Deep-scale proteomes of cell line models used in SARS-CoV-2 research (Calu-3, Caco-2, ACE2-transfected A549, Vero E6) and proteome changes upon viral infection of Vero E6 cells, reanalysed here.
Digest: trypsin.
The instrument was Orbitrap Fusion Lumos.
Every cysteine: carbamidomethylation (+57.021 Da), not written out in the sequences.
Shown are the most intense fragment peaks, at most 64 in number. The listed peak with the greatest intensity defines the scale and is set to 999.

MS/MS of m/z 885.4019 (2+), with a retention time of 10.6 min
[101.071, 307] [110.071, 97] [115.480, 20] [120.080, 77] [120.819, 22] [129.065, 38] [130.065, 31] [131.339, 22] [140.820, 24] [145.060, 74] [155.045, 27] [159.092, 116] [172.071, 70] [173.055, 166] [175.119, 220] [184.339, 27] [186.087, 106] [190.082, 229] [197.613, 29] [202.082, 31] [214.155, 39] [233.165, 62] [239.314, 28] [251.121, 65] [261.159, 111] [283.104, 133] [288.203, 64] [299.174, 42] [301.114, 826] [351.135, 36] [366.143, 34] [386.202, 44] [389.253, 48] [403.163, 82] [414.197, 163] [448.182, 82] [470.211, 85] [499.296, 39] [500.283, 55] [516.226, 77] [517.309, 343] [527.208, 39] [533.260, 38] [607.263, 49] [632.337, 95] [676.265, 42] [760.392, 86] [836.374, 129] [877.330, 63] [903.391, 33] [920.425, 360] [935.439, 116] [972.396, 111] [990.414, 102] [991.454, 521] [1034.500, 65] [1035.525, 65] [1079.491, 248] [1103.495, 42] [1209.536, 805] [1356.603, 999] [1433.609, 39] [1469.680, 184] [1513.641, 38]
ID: DGQIFMSACQDQTIR
How sure: 99%
Runners-up: n/a
Modifications: only the fixed ones | Precursor mass error: +1.1 ppm | Backbone bonds with an ion: 12 of 14 | Neutral mass: 1768.789 Da | Order not shown by the fragments: D1-G2, M6-S7
Fragment matches: 175.119 -> y1, 288.203 -> y2, 389.253 -> y3, 517.309 -> y4, 632.337 -> y5, 760.392 -> y6, 920.425 -> y7, 991.454 -> y8, 1209.536 -> y10, 1356.603 -> y11, 1469.680 -> y12, 173.055 -> b2, 301.114 -> b3, 414.197 -> b4, 499.296 -> y4-18, 500.283 -> y4-17, 903.391 -> y7-17, 155.045 -> b2-18, 283.104 -> b3-18, 145.060 -> a2, 386.202 -> a4, 186.087 -> internal GQ, 233.165 -> internal IF-28, 261.159 -> internal IF, 299.174 -> internal GQI, 101.071 -> Q immonium, 120.080 -> F immonium